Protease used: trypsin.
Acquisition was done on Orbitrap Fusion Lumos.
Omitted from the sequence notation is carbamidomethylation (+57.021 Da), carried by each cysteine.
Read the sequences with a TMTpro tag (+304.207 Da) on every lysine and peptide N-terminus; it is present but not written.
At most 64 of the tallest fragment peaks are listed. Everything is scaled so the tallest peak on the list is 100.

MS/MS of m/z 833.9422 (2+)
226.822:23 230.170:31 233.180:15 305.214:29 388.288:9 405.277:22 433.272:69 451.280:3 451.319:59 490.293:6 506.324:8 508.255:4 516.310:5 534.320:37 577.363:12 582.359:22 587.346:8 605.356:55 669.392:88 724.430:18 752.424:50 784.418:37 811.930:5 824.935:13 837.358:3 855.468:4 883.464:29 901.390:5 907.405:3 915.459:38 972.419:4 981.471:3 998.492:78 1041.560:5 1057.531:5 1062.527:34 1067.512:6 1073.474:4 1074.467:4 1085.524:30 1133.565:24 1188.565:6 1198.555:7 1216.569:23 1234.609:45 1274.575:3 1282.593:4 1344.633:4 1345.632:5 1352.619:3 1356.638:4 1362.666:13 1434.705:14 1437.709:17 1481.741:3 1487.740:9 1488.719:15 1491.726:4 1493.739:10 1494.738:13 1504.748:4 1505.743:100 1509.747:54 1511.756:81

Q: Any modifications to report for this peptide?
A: The answer is no.

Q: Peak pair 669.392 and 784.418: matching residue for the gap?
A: Gap of 115.026 observed, consistent with residue mass 115.027 for aspartate (D).

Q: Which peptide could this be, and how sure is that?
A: QTAFMDSMK
Posterior probability: 0.99

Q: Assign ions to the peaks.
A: 451.319 = y1 +K; 582.359 = y2 +M; 669.392 = y3 +S; 784.418 = y4 +D; 915.459 = y5 +M; 1062.527 = y6 +F; 1133.565 = y7 +A; 1234.609 = y8 +T; 433.272 = b1 +Q; 534.320 = b2 +T; 605.356 = b3 +A; 752.424 = b4 +F; 883.464 = b5 +M; 998.492 = b6 +D; 1085.524 = b7 +S; 1216.569 = b8 +M; 516.310 = b2-H2O; 587.346 = b3-H2O; 981.471 = b6-NH3; 1067.512 = b7-H2O; 1198.555 = b8-H2O; 405.277 = a1; 506.324 = a2; 577.363 = a3; 724.430 = a4; 855.468 = a5; 1057.531 = a7; 1188.565 = a8; 824.935 = p-H2O++; 305.214 = whole tag

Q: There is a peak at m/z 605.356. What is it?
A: It is b3 at m/z 605.356: the first 3 residues (QTA), charge 1+.